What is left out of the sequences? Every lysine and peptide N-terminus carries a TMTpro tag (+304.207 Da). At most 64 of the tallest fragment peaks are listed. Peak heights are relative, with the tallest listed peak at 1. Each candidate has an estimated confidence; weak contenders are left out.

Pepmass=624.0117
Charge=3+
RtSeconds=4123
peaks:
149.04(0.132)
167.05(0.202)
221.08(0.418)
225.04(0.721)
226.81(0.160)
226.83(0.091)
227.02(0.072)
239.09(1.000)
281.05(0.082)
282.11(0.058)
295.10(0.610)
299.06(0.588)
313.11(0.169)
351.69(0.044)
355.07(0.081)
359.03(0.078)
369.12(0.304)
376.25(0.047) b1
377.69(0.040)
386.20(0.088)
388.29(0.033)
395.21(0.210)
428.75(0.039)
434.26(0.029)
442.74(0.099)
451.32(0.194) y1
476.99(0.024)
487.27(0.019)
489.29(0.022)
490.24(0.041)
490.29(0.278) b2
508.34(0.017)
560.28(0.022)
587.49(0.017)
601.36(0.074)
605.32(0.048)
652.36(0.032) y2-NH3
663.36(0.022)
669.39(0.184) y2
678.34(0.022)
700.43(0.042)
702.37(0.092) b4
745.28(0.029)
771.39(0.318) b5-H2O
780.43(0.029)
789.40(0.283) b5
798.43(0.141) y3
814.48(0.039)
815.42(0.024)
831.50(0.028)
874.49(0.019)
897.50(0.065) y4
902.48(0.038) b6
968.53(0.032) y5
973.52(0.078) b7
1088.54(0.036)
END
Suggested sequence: ANPDSLAVEW[Dioxidation]K (90%)
Modifications: dioxidation on W10
Chemical formula: C71[13C]14H134N16[15N]4O26
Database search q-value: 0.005
Protein: oxoglutarate dehydrogenase (succinyl-transferring) (sucA, Q6MJP2)
Protein positions: 23-33
Residues the ladder does not order: P3-D4

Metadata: The protease here was trypsin. The peptides were measured on Orbitrap Fusion Lumos.